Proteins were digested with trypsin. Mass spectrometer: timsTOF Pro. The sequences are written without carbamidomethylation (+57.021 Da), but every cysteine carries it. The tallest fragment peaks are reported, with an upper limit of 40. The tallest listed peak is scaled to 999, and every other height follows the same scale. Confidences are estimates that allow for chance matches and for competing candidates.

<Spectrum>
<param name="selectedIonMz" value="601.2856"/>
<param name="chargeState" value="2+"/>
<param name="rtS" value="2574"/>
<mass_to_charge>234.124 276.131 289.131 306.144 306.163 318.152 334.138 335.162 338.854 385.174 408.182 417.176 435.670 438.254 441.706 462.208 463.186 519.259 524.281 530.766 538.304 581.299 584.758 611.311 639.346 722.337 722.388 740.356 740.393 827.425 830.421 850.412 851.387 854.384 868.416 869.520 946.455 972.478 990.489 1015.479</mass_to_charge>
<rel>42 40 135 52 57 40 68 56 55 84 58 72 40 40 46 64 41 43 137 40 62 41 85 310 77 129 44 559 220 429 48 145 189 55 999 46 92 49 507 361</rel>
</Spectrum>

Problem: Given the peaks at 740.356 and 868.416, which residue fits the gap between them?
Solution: The two peaks differ by 128.060; this matches glutamine (Q), residue mass 128.059.

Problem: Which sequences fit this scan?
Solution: WFQESSVYR
How sure: 99%
Other possibilities: nothing close

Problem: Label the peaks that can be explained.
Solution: internal-FQ (276.131); y5^2 (306.163); b3 (462.208); y4 (524.281); y5 (611.311); y6-18 (722.337); y6 (740.356); y7-18 (850.412); y7-17 (851.387); y7 (868.416); y8 (1015.479)

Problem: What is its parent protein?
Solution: Reelin (reln, A0A6P6MY46, Carassius auratus), residues 1393 to 1401 (shared; other genes: 30).

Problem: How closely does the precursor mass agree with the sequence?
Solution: The m/z should be 601.2855 in theory, so the error is +0.2 ppm.

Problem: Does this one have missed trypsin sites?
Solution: None were missed.

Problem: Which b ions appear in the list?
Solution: b3.